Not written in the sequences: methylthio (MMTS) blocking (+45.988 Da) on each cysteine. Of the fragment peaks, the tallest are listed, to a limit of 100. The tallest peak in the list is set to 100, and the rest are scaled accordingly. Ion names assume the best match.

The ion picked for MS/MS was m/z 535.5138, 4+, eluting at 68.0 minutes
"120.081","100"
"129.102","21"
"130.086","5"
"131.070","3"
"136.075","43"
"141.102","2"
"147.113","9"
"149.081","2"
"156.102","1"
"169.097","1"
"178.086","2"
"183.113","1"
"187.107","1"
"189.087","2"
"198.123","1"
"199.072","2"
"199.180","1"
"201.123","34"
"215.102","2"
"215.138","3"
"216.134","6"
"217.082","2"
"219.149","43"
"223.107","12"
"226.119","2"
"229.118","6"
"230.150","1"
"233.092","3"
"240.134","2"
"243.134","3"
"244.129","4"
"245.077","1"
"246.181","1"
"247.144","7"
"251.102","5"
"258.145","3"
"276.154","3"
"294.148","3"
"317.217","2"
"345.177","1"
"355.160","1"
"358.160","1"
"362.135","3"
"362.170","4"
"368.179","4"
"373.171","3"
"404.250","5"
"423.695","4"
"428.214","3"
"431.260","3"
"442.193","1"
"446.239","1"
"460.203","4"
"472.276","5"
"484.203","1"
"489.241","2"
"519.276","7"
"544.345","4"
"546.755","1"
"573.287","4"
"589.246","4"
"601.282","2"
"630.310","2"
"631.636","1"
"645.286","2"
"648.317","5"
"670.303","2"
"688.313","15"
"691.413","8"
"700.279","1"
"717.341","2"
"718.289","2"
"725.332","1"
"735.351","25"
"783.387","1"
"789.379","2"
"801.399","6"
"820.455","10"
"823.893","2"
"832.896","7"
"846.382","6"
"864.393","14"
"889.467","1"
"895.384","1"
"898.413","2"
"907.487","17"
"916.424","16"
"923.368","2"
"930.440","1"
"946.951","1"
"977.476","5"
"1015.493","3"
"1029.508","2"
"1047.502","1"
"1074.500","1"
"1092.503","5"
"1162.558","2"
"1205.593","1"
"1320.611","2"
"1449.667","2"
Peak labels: 147.113 y1, 276.154 y2, 404.250 y3, 519.276 y4, 648.317 y5, 735.351 y6, 368.179 y6(2+), 864.393 y7, 977.476 y8, 489.241 y8(2+), 1092.503 y9, 546.755 y9(2+), 1205.593 y10, 1320.611 y11, 1449.667 y12, 725.332 y12(2+), 789.379 y13(2+), 832.896 y14(2+), 946.951 y16(2+), 631.636 y16(3+), 247.144 b2, 362.170 b3, 1162.558 b10, 129.102 y1-18, 130.086 y1-17, 258.145 y2-18, 630.310 y5-18, 717.341 y6-18, 846.382 y7-18, 423.695 y7-18(2+), 1074.500 y9-18, 823.893 y14-18(2+), 219.149 a2, 183.113 internal-IS-18, 187.107 internal-VD-28, 189.087 internal-ES-28, 198.123 internal-SK-18, 199.072 internal-ES-18, 201.123 internal-IS, 215.102 internal-VD, 215.138 internal-LE-28, 216.134 internal-SK, 217.082 internal-ES, 229.118 internal-DI, 243.134 internal-LE, 244.129 internal-DK, 245.077 internal-ED, 345.177 internal-SKE, 355.160 internal-KED-18, 358.160 internal-EDL, 373.171 internal-KED, 460.203 internal-SKED, 120.081 imm. F
Likeliest peptide: FVDISKEDLDLESEDKEK 99%
Modified residues: none; Elemental formula: C92H147N21O37; Theoretical neutral mass: 2138.0267 Da; Precursor mass error: -0.3 ppm; Bond coverage: 16 of 17; Precursor neutral mass: 2138.026 Da
Probable second peptide in the scan: YSEFLNAVK/2 at m/z 535.78, with 246.181 y2, 251.102 b2, 317.217 y3, 431.260 y4, 544.345 y5, 691.413 y6, 820.455 y7, 907.487 y8

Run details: Organism(s): Marchantia polymorpha. Protein cleavage by trypsin. How were the spectra acquired? On Orbitrap Exploris 480, using HCD.